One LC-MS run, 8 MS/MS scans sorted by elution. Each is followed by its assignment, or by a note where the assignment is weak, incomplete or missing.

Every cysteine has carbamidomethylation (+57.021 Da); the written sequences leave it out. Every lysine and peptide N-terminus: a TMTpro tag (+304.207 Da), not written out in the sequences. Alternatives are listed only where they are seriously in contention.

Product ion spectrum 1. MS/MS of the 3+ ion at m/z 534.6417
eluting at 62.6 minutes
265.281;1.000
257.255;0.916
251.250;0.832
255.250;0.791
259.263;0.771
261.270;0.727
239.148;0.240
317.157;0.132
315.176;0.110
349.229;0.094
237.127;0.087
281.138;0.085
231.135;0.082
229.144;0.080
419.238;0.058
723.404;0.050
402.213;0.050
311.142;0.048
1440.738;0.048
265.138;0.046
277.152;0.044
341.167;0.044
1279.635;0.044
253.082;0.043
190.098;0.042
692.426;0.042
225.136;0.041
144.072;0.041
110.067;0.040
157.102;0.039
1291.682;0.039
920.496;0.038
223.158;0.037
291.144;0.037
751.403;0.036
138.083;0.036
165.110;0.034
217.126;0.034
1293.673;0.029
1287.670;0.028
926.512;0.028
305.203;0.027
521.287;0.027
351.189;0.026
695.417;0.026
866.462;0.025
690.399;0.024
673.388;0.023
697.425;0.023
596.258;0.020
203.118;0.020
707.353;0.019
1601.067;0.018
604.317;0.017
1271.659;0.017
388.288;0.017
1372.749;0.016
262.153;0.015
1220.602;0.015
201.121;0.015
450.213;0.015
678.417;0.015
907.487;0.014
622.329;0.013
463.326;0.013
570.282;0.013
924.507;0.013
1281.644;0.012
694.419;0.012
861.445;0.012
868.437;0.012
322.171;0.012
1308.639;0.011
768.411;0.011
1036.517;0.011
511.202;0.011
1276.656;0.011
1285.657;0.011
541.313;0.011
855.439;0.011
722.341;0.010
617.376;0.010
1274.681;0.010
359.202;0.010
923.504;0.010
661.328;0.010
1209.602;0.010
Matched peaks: y3+ (419.238); y3-NH3+ (402.213); b2+ (521.287); b3-H2O+ (604.317); b3+ (622.329); y6++ (541.313)
Best match: TDTEKPFR
Reliability: good, 85%
Bonds covered: 3 of 7; Neutral mass: 1600.903 Da

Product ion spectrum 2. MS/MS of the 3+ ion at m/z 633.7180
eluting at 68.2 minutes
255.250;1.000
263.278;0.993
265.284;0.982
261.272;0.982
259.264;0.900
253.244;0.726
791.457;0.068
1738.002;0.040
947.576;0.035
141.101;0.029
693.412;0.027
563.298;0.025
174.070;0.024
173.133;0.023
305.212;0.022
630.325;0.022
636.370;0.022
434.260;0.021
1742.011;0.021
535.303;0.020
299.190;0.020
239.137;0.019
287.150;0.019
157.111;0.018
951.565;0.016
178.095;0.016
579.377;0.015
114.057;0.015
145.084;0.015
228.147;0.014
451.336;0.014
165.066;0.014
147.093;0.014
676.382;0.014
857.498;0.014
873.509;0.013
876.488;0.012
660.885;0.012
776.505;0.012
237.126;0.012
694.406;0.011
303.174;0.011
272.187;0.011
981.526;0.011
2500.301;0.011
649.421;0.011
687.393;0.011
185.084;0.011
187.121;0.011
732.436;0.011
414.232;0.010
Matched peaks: y4+ (791.457); b2+ (563.298); cleaved tag (305.212); b1+ (434.260); a2+ (535.303); y2+ (579.377); b3+ (676.382); b6++ (660.885); y3+ (694.406)
Best match: EELKPDQK
Reliability: good, 90%
Bonds covered: 6 of 7; Neutral mass: 1898.132 Da

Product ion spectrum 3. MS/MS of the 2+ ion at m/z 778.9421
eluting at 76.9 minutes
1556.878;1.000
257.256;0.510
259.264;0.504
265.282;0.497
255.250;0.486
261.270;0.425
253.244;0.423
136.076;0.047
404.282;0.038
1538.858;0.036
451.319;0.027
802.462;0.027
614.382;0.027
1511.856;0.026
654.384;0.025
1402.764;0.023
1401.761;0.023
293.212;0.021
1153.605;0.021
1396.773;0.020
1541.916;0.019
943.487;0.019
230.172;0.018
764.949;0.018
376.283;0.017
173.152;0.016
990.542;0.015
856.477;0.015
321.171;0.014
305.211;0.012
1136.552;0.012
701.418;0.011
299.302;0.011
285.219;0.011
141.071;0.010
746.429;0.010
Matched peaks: prec+ (1556.878); Y immonium (136.076); b1+ (404.282); y1+ (451.319); y4+ (802.462); y2+ (614.382); b3+ (654.384); y7+ (1153.605); y6+ (990.542); b5+ (856.477); y3+ (701.418)
Best match: VYSTTSYK
Reliability: good, 90%
Bonds covered: 7 of 7; Neutral mass: 1555.870 Da

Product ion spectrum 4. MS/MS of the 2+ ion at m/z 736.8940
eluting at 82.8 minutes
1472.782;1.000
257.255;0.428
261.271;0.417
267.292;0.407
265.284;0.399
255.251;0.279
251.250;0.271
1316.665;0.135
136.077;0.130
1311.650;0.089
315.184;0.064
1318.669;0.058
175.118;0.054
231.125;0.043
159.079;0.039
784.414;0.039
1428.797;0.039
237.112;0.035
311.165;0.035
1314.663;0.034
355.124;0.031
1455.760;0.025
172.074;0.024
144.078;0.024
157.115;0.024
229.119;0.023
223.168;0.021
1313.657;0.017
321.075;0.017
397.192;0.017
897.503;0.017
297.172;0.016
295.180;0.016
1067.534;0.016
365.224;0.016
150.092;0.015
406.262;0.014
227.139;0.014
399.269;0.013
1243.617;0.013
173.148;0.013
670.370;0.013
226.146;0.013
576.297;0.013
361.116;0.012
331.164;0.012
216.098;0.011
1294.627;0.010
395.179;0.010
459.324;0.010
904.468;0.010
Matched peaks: prec+ (1472.782); Y immonium (136.077); y1+ (175.118); b4+ (784.414); b5+ (897.503); y8+ (1067.534); b1+ (406.262); b3+ (670.370); y4+ (576.297); y7+ (904.468)
Best match: TYTNLCQLR
Reliability: good, 90%
Bonds covered: 6 of 8; Neutral mass: 1471.773 Da

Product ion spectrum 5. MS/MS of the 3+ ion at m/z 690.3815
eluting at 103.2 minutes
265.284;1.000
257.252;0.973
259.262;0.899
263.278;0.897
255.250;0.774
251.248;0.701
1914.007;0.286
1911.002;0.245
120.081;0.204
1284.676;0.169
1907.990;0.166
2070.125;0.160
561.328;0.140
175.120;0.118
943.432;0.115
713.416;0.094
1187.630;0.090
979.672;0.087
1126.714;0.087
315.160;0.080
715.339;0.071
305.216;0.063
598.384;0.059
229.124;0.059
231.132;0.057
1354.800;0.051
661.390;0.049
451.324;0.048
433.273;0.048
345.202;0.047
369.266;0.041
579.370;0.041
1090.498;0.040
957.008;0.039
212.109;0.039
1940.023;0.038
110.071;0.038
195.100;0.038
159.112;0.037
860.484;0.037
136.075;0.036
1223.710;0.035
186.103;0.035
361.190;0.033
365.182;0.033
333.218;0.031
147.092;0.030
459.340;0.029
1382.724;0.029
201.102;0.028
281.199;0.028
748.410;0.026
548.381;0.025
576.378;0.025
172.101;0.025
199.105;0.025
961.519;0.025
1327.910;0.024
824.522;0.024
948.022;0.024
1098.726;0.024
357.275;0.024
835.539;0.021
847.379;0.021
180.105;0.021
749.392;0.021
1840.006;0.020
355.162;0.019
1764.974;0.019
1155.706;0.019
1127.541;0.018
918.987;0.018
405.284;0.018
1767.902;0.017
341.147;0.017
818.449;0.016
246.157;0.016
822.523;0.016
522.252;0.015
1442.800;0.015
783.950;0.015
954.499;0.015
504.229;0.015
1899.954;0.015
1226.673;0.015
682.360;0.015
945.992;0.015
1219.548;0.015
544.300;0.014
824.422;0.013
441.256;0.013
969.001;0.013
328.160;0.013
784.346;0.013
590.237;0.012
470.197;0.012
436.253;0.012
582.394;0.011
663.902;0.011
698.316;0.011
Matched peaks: F immonium (120.081); y1+ (175.120); y8+ (943.432); b4+ (1126.714); y6+ (715.339); cleaved tag (305.216); b6+ (1354.800); b1++ (369.266); y9+ (1090.498); b11++ (948.022); a4+ (1098.726); y2+ (246.157); y10+ (1219.548); y6-NH3+ (698.316)
Best match: KIEFPMPNEEAR
Reliability: good, 90%
Bonds covered: 7 of 11; Neutral mass: 2068.123 Da

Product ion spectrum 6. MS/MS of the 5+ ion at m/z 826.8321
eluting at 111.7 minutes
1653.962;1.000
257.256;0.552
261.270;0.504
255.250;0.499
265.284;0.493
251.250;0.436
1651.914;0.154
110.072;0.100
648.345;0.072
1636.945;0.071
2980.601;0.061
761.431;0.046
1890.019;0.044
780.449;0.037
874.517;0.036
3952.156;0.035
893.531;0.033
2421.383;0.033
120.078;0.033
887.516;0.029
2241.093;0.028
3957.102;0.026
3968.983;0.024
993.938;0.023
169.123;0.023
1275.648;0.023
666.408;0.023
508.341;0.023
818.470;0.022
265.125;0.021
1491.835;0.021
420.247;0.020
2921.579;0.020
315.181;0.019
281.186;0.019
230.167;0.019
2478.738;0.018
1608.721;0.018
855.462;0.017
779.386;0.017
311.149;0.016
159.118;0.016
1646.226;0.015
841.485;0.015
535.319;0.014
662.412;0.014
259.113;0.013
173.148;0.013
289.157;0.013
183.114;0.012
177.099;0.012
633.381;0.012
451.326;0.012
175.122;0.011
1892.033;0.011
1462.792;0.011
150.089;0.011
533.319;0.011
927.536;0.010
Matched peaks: H immonium (110.072); y14+ (1890.019); y16+ (2421.383); F immonium (120.078); b14+ (2241.093); y10+ (1491.835); y20+ (2921.579); b11+ (1608.721); b4+ (779.386); y17+++ (841.485); b2+ (535.319); y1+ (175.122)
Best match: MVDENCVGFDHTVKPVSDVELETPTDKR
Reliability: good, 90%
Bonds covered: 8 of 27; Neutral mass: 4129.124 Da
Looks chimeric with: DIDILNSAGK, 2+, precursor 827.49. Ions: y2+ (508.341); y4+ (666.408); b4+ (761.431); y5+ (780.449); b5+ (874.517)

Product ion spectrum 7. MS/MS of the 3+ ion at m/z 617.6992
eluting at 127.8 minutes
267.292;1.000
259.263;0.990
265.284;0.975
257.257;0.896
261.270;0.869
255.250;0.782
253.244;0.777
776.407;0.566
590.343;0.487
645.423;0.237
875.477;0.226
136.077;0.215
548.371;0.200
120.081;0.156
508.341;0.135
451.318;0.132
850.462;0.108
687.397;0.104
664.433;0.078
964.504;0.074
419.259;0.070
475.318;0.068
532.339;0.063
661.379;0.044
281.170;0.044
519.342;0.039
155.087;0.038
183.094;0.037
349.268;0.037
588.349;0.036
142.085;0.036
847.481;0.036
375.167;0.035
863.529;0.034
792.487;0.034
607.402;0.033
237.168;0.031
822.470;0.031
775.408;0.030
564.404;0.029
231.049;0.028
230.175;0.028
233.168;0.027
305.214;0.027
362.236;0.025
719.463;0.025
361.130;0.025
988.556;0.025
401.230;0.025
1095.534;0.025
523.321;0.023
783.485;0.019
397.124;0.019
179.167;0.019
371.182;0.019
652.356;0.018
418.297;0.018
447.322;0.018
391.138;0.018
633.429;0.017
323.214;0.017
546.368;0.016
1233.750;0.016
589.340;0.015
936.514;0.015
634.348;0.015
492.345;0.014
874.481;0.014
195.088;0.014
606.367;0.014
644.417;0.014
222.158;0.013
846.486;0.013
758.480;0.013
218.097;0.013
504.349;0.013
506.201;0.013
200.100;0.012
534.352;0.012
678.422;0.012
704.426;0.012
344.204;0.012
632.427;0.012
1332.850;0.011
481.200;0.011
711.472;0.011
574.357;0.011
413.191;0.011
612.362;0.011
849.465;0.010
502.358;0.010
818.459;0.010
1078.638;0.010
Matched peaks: b4+ (776.407); b5+ (875.477); y2+ (508.341); y1+ (451.318); y4+ (664.433); b1+ (419.259); b2+ (532.339); b3+ (661.379); a5+ (847.481); y6+ (863.529); y5+ (792.487); y3+ (607.402); cleaved tag (305.214); b6+ (988.556); y6-NH3+ (846.486); a2+ (504.349)
Best match: NIEDVIAQGVGK
Reliability: good, 90%
Bonds covered: 11 of 11; Neutral mass: 1850.076 Da
Looks chimeric with: GLDPYNMLPPK, 3+, precursor 618.35. Ions: b2+ (475.318); y2+ (548.371); b3+ (590.343); y3+ (645.423); b4+ (687.397); b5+ (850.462); b6+ (964.504)

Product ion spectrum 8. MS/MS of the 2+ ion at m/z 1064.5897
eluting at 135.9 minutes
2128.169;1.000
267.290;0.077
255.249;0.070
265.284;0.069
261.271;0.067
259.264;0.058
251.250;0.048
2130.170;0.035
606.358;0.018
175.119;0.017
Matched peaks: prec+ (2128.169); b3+ (606.358); y1+ (175.119)
Best match: VAMPVELNEPLNTLQR
Reliability: tentative, 60%
Neutral mass: 2127.165 Da

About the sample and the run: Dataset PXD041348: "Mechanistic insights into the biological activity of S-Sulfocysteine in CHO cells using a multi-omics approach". Species sampled: Cricetulus griseus. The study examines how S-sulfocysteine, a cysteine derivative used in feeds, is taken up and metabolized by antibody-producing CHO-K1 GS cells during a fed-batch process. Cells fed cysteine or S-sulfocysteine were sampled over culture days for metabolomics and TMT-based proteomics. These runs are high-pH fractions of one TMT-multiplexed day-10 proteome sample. The protease here was trypsin. The instrument in this experiment was timsTOF Pro.